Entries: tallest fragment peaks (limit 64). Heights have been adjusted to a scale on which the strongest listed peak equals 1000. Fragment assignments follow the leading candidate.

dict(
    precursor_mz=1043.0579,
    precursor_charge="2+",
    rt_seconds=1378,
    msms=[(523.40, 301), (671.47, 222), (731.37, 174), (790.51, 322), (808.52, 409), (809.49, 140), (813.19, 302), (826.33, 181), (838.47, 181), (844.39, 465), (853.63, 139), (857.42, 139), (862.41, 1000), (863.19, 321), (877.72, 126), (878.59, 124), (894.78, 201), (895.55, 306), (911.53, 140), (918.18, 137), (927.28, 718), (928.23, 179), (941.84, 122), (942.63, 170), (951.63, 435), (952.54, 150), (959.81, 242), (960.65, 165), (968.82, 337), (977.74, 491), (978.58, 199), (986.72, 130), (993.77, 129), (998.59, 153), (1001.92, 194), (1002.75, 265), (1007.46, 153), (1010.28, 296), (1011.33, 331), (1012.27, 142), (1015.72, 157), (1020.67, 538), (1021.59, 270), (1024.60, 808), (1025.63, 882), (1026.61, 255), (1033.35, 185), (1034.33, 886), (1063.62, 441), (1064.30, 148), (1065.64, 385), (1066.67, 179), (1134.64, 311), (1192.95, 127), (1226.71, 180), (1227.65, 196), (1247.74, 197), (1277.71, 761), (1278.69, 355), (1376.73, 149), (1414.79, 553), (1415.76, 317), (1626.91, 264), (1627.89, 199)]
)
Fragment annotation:
671.47: y6
808.52: y7 +H
1020.67: y9 +PD
1134.64: y10 +N
1247.74: y11 +I
1376.73: y12 +E
1626.91: y14 +HL
838.47: b7
951.63: b8 +I
1065.64: b9 +N
1277.71: b11 +PD
1414.79: b12 +H
813.19: b14++ +PI
927.28: b16++ +VE
790.51: y7-H2O
977.74: y17++ or b17++
1034.33: p-H2O++
809.49: y7 13C
952.54: b8 13C
1021.59: y9 13C
1066.67: b9 13C
1278.69: b11 13C
1415.76: b12 13C
1627.89: y14 13C
Interpretation: MAKKHLEINPDHPIVETL
Estimated confidence: very high
Molecular formula: C93H153N25O27S | Calculated mass: 2084.1088 Da | Bonds covered: 9 of 17 | Protein: Heat shock protein HSP 90-beta (HSP90AB1, P08238) | Organism: Homo sapiens | Observed mass: 2084.101 Da | Peptide ends: one end was not made by the enzyme

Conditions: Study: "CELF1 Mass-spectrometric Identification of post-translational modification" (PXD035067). The biological source of the sample is Homo sapiens. Recorded for this sample: strain: MCF-10A; material: cells, GFP-CELF1 immunoprecipitate gel band; genotype: overexpression of GFP-tagged wild-type CELF1; extract: chymotrypsin digest. Proteins were subjected to digestion with chymotrypsin. Which instrument and fragmentation? Orbitrap Fusion Lumos and CID. Low-resolution MS/MS; allow 0.5 m/z on fragment masses.